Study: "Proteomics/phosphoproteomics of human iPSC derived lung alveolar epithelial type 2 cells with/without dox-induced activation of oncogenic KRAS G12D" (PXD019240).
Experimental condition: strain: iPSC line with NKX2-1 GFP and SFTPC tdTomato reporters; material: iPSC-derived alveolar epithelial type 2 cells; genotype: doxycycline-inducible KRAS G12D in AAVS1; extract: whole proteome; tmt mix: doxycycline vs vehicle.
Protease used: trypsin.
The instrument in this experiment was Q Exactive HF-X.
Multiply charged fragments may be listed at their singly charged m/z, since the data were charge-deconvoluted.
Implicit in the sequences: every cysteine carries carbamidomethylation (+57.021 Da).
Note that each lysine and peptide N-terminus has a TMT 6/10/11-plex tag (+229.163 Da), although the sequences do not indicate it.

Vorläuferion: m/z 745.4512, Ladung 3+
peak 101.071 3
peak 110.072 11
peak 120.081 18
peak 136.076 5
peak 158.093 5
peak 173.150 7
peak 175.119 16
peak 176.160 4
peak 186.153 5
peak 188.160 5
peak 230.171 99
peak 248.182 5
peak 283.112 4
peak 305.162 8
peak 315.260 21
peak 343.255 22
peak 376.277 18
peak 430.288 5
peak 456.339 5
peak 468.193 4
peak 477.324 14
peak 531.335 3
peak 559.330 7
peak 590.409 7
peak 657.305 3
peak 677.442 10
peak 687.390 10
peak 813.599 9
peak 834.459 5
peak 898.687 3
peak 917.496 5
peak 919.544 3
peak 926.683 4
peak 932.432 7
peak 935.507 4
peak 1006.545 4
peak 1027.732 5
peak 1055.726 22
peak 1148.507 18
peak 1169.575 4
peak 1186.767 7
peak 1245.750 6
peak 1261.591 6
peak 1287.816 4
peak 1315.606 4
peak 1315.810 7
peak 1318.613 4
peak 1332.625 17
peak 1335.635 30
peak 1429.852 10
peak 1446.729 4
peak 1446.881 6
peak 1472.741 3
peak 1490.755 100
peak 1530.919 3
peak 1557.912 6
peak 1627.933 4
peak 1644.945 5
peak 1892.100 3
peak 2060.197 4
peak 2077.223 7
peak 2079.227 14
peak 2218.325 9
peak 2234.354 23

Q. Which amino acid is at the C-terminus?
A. It is lysine (K).

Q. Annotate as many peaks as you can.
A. Q immonium = 101.071, tag ion = 230.171, a(1) = 315.260, b(1) = 343.255, y(1) = 376.277, b(2) = 456.339, y(2) = 477.324, y(3) = 590.409, y(4) = 677.442, b(3) = 813.599, a(4) = 898.687, y(6) = 919.544, b(4) = 926.683, a(5) = 1027.732, b(5) = 1055.726, b(6) = 1186.767, a(7) = 1287.816, b(7) = 1315.810, b(8) = 1429.852, b(9) = 1557.912, b(10) = 1644.945, y(12) = 1892.100, prec = 2234.354

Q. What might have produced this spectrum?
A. LLKLEMENQSLTK
Match probability: 0.99

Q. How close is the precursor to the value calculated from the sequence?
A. Referenced to the computed m/z of 745.4514, the error is -0.3 ppm.

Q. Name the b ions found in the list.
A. b1, b2, b3, b4, b5, b6, b7, b8, b9 and b10.